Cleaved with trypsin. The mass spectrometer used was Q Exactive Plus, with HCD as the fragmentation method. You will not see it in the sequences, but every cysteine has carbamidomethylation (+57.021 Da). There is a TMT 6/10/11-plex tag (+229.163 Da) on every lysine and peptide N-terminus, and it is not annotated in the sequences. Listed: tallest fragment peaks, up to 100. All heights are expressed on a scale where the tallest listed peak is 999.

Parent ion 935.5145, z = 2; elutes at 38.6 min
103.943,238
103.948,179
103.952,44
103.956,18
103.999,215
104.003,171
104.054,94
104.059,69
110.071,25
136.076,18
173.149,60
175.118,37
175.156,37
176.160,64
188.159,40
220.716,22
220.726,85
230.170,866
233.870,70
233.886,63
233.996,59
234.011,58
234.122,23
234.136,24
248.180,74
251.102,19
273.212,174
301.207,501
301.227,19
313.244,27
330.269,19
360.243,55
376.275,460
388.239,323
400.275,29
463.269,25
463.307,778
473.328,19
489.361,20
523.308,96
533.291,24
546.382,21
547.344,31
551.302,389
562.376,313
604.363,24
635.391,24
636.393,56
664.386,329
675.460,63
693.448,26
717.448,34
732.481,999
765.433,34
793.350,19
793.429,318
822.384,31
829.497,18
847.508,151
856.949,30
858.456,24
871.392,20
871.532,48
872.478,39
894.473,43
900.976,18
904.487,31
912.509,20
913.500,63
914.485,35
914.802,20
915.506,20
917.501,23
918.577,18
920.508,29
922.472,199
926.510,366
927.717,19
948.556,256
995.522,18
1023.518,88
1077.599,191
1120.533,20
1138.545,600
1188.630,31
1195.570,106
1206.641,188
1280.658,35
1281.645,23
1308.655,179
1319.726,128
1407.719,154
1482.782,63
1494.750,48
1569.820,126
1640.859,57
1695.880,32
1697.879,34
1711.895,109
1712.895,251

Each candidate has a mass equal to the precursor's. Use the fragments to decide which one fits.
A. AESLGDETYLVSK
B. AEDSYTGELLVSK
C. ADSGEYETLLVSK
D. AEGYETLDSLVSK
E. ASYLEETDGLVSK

Choice E, ASYLEETDGLVSK. The counts of b and y ions that match are 10 for A, 10 for B, 10 for C, 10 for D and 24 for E.

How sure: firm
Interpreted peaks: {"732.481": "y5", "230.170": "tag ion", "463.307": "y2", "1138.545": "b8", "301.207": "b1", "376.275": "y1", "551.302": "b3", "926.510": "precursor-18^2+", "664.386": "b4", "388.239": "b2", "793.429": "b5", "562.376": "y3", "948.556": "y7", "922.472": "b6", "1077.599": "y8", "1206.641": "y9", "1308.655": "b10", "273.212": "a1", "1407.719": "b11", "847.508": "y6", "1319.726": "y10", "1569.820": "y12", "1195.570": "b9", "523.308": "a3", "1023.518": "b7", "675.460": "y4", "1482.782": "y11", "636.393": "a4", "360.243": "a2", "1494.750": "b12", "894.473": "a6", "1280.658": "a10", "765.433": "a5", "1188.630": "y9-18", "533.291": "b3-18", "1120.533": "b8-18", "251.102": "internal SY", "829.497": "y6-18", "136.076": "imm(Y)", "995.522": "a7"}